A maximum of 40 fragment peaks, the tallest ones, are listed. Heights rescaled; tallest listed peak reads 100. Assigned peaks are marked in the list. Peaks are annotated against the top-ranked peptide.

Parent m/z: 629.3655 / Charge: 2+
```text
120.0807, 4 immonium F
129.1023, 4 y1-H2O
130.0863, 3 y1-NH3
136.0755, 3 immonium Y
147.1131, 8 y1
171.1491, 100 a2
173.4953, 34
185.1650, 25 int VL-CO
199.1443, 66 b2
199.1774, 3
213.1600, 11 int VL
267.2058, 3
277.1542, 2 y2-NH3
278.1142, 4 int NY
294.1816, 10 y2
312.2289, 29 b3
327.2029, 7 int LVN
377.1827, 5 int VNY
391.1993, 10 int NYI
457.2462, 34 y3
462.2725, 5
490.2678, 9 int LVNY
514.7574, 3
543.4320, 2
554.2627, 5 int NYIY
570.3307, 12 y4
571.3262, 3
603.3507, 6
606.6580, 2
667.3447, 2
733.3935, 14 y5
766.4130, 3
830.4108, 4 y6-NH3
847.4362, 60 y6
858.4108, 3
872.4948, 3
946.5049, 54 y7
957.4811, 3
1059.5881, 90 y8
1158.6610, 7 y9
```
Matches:
#1 VVLVNYIYFK [near certain, 99%]
Monoisotopic mass: 1256.7169 Da
Bond coverage: 9 of 9

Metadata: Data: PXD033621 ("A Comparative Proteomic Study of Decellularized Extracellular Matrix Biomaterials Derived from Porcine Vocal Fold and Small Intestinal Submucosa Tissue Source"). The sample originates from Sus scrofa. Sample details: material: vocal fold; treatment: native (not decellularized). Digestion: trypsin. Instrument: Orbitrap Fusion.